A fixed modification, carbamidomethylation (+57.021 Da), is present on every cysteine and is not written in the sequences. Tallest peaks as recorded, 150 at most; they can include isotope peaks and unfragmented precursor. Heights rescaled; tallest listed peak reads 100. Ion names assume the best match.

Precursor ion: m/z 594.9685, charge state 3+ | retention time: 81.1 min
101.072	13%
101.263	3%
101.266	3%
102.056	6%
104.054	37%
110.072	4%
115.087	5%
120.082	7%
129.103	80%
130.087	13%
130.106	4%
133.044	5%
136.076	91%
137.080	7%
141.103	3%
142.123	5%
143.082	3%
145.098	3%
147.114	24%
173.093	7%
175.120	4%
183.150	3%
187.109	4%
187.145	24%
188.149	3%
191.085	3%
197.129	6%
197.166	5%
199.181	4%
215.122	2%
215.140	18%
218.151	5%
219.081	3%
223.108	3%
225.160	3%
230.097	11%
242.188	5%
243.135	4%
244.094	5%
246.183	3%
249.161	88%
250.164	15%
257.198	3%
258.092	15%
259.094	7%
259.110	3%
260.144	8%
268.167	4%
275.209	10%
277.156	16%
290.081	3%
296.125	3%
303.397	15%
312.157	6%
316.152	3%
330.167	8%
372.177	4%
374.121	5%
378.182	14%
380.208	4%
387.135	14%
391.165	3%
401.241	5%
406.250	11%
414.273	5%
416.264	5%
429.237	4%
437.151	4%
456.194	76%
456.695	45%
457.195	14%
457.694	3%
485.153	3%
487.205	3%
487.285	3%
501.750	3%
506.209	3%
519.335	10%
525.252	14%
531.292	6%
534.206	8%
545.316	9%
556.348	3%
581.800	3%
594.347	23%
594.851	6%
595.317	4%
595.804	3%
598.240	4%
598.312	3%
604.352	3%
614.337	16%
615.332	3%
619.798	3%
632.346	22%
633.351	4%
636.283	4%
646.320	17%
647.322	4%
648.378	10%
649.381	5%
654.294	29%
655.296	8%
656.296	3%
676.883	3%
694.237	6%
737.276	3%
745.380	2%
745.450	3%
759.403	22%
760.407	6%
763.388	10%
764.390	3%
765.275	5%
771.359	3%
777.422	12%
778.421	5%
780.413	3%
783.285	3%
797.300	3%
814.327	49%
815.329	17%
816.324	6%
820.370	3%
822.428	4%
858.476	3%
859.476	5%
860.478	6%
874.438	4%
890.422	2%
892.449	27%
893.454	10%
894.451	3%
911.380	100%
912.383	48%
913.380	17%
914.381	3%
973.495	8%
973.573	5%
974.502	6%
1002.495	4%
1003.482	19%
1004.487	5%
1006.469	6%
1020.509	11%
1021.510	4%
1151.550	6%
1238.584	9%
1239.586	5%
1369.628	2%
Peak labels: Q immonium = 101.072 | E immonium = 102.056 | M immonium = 104.054 | y1-H2O = 129.103 | y1-NH3 = 130.087 | y1-H2O isotope = 130.106 | y1 = 147.114 | b2-NH3 = 225.160 | b2 = 242.188 | y2-H2O = 257.198 | y2 = 275.209 | internal EEL = 372.177 | internal DEE = 374.121 | y6-H2O^2 = 380.208 | internal TAMS = 391.165 | y3 = 406.250 | b4 = 414.273 | internal DEEL = 487.205 | y8-H2O^2 = 501.750 | y4 = 519.335 | b5 = 545.316 | a6 = 604.352 | b6-H2O = 614.337 | y10^2 = 619.798 | b6 = 632.346 | b6 isotope = 633.351 | y5 = 648.378 | y5 isotope = 649.381 | b7-H2O = 745.380 | b7 = 763.388 | b7 isotope = 764.390 | y13^2 = 771.359 | y6 = 777.422 | y6 isotope = 778.421 | y7-H2O = 874.438 | y7 = 892.449 | y7 isotope = 893.454 | y7 2nd isotope = 894.451 | y8-H2O = 1002.495 | y8-NH3 = 1003.482 | y8-NH3 isotope = 1004.487 | b9 = 1006.469 | y8 = 1020.509 | y8 isotope = 1021.510 | y9 = 1151.550 | y10 = 1238.584 | y10 isotope = 1239.586 | y11 = 1369.628
Best hit: KLTAMSMQDEELMKK
Chance of being right: 99%
PTMs: none
Chemical formula: C74H131N19O25S3
Protein match: Mitochondrial import inner membrane translocase subunit Tim10 (Tim10, Q9W2D6)
Residues: 75-89
Species: Drosophila melanogaster
Precursor neutral mass: 1781.884 Da
Order not fixed by the main ion series: K1-L2, T3-A4
Further peaks fit a co-eluting peptide: LYPCEFCAK (2+), giving y2 = 218.151 | b2 = 277.156 | y3 = 378.182 | y4 = 525.252 | y5 = 654.294 | y6 = 814.327 | y7 = 911.380

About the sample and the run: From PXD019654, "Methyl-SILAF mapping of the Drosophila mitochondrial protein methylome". The sample was prepared from Drosophila melanogaster. Protease for the digest: trypsin. Dissociation method: HCD.